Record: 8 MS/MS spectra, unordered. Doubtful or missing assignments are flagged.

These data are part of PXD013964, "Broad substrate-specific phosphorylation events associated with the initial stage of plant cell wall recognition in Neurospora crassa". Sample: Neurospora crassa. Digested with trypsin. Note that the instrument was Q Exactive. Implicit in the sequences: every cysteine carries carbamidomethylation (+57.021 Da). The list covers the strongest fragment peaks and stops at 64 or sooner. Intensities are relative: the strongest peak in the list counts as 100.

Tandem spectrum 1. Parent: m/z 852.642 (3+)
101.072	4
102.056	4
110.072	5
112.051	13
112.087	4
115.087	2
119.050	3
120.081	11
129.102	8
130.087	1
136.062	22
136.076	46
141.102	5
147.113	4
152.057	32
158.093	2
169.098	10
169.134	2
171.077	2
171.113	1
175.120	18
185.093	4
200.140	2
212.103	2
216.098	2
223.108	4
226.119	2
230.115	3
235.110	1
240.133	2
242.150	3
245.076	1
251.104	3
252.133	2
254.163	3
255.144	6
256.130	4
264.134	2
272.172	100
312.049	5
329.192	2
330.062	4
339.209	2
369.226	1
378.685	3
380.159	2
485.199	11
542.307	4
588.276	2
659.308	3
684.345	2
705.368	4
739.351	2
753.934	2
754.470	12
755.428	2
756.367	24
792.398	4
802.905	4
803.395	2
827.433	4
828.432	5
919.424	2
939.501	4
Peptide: YSFDS(ph)TASTS(ph)ADDEYPASNDPR
Probability correct: 15%
Also possible: YSFDS(ph)TAS(ph)TSADDEYPASNDPR [10%]; YSFDSTAS(ph)TS(ph)ADDEYPASNDPR [10%]; YSFDST(ph)ASTS(ph)ADDEYPASNDPR [10%]
Identified fragments under the best match: {"102.056": "imm E", "112.087": "imm R-NH3", "120.081": "imm F", "136.076": "imm Y", "141.102": "internal PA-CO", "158.093": "y1-NH3", "169.098": "internal PA", "175.120": "y1", "223.108": "a2", "235.110": "internal SF", "245.076": "internal DE", "251.104": "b2", "254.163": "y2-H2O", "255.144": "y2-NH3", "256.130": "internal PAS", "272.172": "y2", "378.685": "y7(2+)", "380.159": "b3-H2O", "485.199": "internal PASND", "588.276": "y5", "659.308": "y6", "739.351": "y7-NH3", "756.367": "y7", "919.424": "y8"}

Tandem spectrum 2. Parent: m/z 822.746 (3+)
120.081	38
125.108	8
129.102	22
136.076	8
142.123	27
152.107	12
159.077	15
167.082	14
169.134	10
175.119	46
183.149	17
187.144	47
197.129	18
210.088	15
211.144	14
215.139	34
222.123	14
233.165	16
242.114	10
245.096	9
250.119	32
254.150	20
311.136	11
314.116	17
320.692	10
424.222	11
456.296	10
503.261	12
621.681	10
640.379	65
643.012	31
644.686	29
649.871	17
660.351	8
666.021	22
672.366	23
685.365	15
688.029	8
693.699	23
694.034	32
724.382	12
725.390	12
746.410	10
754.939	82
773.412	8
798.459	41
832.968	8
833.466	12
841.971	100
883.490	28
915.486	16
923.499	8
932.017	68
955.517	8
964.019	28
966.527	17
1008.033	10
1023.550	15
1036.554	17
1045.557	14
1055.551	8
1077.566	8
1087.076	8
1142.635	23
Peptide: LTGTS(ph)PM(ox)SSPIRPGYGKPSPLAR
Probability correct: 80%
Also possible: LTGT(ph)SPM(ox)SSPIRPGYGKPSPLAR [15%]
Identified fragments under the best match: {"136.076": "imm Y", "159.077": "internal TG", "175.119": "y1", "183.149": "internal PI-CO", "187.144": "a2", "197.129": "b2-H2O", "211.144": "internal PI", "215.139": "b2", "245.096": "internal PM(ox)", "254.150": "b3-H2O", "320.692": "y6(2+)", "456.296": "y4", "503.261": "internal PGYGK", "640.379": "y6", "649.871": "y12(2+)", "754.939": "y14(2+)", "798.459": "y15(2+)", "832.968": "y16-H2O(2+)", "833.466": "y16-NH3(2+)", "841.971": "y16(2+)", "883.490": "y17-CH4SO(2+)", "915.486": "y17(2+)", "932.017": "y18-CH4SO(2+)", "964.019": "y18(2+)", "1077.566": "y21-H3PO4(2+)", "1142.635": "y11"}

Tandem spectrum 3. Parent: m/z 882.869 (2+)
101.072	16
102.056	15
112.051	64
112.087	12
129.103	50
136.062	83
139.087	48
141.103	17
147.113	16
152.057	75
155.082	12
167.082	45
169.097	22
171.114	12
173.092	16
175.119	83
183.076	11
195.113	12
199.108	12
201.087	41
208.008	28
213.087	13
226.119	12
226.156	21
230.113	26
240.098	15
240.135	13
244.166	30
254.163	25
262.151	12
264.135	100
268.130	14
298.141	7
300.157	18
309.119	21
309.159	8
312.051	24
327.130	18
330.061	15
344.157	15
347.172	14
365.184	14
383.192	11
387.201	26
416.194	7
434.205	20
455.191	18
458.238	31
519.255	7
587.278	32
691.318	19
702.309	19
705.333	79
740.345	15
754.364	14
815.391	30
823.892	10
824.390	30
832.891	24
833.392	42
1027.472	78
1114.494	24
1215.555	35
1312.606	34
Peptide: TSS(ph)PPTSPDIDEAPDR
Probability correct: 50%
Also possible: TS(ph)SPPTSPDIDEAPDR [30%]; T(ph)SSPPTSPDIDEAPDR [20%]
Identified fragments under the best match: {"102.056": "imm E", "112.087": "imm R-NH3", "175.119": "y1", "298.141": "internal EAP", "383.192": "internal PPTS", "387.201": "y3", "458.238": "y4", "587.278": "y5", "702.309": "y6", "705.333": "y13(2+)", "815.391": "y7", "1027.472": "y9", "1114.494": "y10", "1215.555": "y11", "1312.606": "y12"}

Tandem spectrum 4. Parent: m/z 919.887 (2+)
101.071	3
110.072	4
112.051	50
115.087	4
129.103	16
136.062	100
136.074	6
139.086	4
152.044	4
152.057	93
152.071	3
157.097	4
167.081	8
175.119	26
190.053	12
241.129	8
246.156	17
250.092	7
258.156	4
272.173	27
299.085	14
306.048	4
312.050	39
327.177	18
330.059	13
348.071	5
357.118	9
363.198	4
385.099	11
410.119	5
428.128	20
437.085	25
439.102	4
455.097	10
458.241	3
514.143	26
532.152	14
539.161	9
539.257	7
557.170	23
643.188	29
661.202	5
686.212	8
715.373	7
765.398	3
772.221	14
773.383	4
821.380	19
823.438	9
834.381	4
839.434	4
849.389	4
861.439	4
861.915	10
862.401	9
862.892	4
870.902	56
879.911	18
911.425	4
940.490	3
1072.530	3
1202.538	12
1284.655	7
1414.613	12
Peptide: TRS(ph)PDYQQQYESTR
Probability correct: 90%
Chemical formula: C73H112N23O31P | Backbone bonds with an ion: 6 of 13
Identified fragments: {"101.071": "imm Q", "136.074": "imm Y", "175.119": "y1", "241.129": "b2-NH3", "258.156": "b2", "327.177": "b3-H3PO4", "363.198": "y3", "539.257": "b5-H3PO4", "870.902": "parent-H3PO4(2+)", "911.425": "y7", "1202.538": "y9", "1414.613": "y11"}

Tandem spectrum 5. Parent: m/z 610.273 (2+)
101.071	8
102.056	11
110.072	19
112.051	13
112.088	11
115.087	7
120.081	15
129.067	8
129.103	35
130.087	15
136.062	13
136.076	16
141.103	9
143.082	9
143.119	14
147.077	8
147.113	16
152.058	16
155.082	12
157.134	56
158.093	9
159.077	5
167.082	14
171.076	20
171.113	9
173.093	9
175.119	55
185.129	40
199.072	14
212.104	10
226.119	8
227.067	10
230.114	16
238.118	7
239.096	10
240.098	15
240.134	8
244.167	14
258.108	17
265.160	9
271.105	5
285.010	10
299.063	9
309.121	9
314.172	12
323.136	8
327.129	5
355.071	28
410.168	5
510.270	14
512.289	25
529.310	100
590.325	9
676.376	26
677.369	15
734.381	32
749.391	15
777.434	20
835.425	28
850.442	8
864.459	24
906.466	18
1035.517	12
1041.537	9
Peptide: SS(ph)TSTFPGTVR
Probability correct: 50%
Also possible: S(ph)STSTFPGTVR [35%]; SST(ph)STFPGTVR [10%]
Identified fragments under the best match: {"112.088": "imm R-NH3", "120.081": "imm F", "158.093": "y1-NH3", "175.119": "y1", "258.108": "b3-H3PO4", "265.160": "y5(2+)", "512.289": "y5-NH3", "529.310": "y5", "676.376": "y6", "777.434": "y7", "864.459": "y8"}

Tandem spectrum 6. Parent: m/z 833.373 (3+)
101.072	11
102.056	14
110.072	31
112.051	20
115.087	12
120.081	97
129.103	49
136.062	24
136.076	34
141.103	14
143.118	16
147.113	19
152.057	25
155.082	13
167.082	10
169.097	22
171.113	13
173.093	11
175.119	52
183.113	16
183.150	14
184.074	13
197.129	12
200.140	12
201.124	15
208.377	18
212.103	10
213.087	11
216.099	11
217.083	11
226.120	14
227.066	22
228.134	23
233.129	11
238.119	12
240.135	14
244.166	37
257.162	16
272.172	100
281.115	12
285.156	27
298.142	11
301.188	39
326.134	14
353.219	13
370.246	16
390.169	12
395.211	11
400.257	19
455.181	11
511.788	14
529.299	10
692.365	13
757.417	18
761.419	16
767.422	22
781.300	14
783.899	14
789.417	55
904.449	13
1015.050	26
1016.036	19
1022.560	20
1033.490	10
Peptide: GGIGIGILNDTGS(ph)DDEDPYEVGPK
Probability correct: 60%
Also possible: GGIGIGILNDT(ph)GSDDEDPYEVGPK [30%]
Identified fragments under the best match: {"102.056": "imm E", "129.103": "y1-H2O", "136.076": "imm Y", "147.113": "y1", "200.140": "a3", "228.134": "b3", "244.166": "y2", "257.162": "a4", "285.156": "b4", "301.188": "y3", "390.169": "internal PYE", "395.211": "y7(2+)", "400.257": "y4", "529.299": "y5", "692.365": "y6", "789.417": "y7", "904.449": "y8", "1033.490": "y9"}

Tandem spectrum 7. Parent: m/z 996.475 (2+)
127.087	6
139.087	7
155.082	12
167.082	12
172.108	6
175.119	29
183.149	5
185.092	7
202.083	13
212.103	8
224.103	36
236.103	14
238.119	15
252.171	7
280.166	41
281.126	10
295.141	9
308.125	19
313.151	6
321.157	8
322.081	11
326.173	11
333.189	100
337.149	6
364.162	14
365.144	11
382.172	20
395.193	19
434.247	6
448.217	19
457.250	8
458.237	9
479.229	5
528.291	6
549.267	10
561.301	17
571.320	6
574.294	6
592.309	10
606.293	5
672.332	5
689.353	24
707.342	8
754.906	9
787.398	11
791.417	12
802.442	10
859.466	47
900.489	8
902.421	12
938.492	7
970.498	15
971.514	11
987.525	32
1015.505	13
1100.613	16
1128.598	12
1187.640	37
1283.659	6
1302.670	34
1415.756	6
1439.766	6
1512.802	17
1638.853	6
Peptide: SNPSS(ph)PTLLIDSELGPER
Probability correct: 75%
Also possible: SNPS(ph)SPTLLIDSELGPER [10%]
Identified fragments under the best match: {"175.119": "y1", "202.083": "b2", "281.126": "b3-H2O", "458.237": "y4", "571.320": "y5", "754.906": "y14-H3PO4(2+)", "787.398": "y7", "902.421": "y8", "1015.505": "y9", "1128.598": "y10", "1439.766": "y13"}

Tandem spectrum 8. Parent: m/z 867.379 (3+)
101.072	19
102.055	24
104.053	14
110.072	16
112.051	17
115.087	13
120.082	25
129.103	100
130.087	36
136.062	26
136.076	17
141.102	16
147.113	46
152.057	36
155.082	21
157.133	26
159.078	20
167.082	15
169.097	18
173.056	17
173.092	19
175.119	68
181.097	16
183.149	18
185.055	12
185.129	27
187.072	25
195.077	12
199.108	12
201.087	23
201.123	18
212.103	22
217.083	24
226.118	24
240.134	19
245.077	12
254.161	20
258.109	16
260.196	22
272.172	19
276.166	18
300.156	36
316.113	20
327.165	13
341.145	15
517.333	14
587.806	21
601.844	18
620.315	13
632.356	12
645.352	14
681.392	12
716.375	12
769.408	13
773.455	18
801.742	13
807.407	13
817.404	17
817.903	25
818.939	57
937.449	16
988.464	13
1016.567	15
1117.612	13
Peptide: LADAEEDS(ph)EEADQTSGVKEEVLR
Probability correct: 90%
Chemical formula: C102H167N28O49P | Backbone bonds with an ion: 8 of 22
Identified fragments: {"101.072": "imm Q", "102.055": "imm E", "157.133": "a2", "175.119": "y1", "185.129": "b2", "300.156": "b3", "645.352": "y5", "716.375": "y13(2+)", "773.455": "y6", "937.449": "y17-H3PO4(2+)", "1016.567": "y9", "1117.612": "y10"}